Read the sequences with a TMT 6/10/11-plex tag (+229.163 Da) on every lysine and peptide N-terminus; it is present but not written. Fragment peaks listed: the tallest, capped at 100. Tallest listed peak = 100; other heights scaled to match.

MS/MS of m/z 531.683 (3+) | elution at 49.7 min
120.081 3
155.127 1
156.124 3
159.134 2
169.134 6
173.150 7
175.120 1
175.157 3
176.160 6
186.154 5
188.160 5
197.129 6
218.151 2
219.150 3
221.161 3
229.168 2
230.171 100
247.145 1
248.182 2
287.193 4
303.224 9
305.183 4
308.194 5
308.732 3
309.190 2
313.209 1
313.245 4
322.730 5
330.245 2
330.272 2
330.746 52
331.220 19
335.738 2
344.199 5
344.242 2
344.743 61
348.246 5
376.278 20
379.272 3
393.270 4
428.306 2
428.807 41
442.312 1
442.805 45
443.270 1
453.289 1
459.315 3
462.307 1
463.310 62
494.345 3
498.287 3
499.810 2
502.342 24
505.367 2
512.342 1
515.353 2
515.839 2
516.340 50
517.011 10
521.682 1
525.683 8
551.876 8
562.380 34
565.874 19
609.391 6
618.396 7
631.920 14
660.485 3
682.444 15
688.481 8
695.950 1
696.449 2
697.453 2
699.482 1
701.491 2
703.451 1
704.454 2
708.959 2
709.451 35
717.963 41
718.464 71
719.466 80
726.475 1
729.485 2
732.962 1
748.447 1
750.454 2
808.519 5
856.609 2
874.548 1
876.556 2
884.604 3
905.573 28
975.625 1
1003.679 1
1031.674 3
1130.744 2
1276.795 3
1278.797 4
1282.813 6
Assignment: TKPVFVSK (confidence 99%)
Mods: only the fixed ones
Matched intensity: 54%
Bonds covered: 7 of 7
Order not shown by the fragments: none
Matched peaks: 230.17 -> cleaved tag | 463.31 -> y2 | 344.74 -> b2^2 | 516.34 -> b5^2 | 442.81 -> b4^2 | 709.45 -> y4 | 562.38 -> y3 | 905.57 -> y6 | 376.28 -> y1 | 331.22 -> b1 | 565.87 -> b6^2 | 631.92 -> y7^2 | 303.22 -> a1 | 688.48 -> b2 | 525.68 -> precursor-18^3 | 609.39 -> b7^2 | 169.13 -> internal PV-28 | 197.13 -> internal PV | 344.20 -> internal PVF | 808.52 -> y5 | 393.27 -> b3^2 | 120.08 -> Imm-F | 660.49 -> a2 | 219.15 -> internal VF-28 | 1031.67 -> b5 | 884.60 -> b4 | 856.61 -> a4 | 1130.74 -> b6 | 335.74 -> b2-18^2 | 247.15 -> internal VF | 453.29 -> y6^2 | 1003.68 -> a5 | 443.27 -> internal PVFV

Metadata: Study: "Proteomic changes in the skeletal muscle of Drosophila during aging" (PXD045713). Source species: Drosophila melanogaster. Sample details: run type: fraction series; strain: w1118; material: thorax (skeletal muscle), male; mixed conditions: age 1 week and 8 weeks; fraction: 15. The peptides result from digestion with trypsin. Data were collected with HCD fragmentation on Orbitrap Fusion.